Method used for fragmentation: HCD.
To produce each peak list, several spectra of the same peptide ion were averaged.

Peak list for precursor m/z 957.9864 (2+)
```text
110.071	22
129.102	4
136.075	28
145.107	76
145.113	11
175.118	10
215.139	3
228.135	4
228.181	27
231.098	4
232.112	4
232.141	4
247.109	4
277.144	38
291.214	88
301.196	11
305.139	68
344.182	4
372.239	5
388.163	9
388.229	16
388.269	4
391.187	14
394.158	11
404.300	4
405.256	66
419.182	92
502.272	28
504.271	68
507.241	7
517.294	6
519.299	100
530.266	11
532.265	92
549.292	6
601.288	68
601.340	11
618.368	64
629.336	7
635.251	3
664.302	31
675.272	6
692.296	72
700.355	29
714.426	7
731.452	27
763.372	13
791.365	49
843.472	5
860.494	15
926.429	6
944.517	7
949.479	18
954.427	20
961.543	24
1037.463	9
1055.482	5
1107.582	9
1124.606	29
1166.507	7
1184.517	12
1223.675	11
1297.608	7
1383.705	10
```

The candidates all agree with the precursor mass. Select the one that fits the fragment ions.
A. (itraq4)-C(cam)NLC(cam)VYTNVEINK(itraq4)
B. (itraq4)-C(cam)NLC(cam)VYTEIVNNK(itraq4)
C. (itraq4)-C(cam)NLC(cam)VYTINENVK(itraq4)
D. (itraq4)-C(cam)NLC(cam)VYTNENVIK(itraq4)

Choice B, (itraq4)-C(cam)NLC(cam)VYTEIVNNK(itraq4).

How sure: 99%
Matched peaks: 519.299 y3; 532.265 b3; 419.182 b2; 291.214 y1; 145.107 cleaved tag; 692.296 b4; 504.271 a3; 305.139 b1; 405.256 y2; 618.368 y4; 791.365 b5; 277.144 a1; 664.302 a4; 1124.606 y8; 502.272 y3-NH3; 136.075 Imm-Y; 731.452 y5; 961.543 y7; 954.427 b6; 949.479 p-NH3^2+; 388.229 y2-NH3; 860.494 y6; 391.187 a2; 763.372 a5; 1184.517 b8; 601.340 y4-NH3; 394.158 internal YTE; 1223.675 y9; 1383.705 y10; 1107.582 y8-NH3; 388.163 internal NLC(cam); 1037.463 b7-H2O; 944.517 y7-NH3; 1166.507 b8-H2O; 1297.608 b9; 714.426 y5-NH3; 507.241 internal YTEI; 675.272 b4-NH3; 926.429 a6; 1055.482 b7; 843.472 y6-NH3; 231.098 internal TE; 344.182 internal TEI; 228.135 internal NL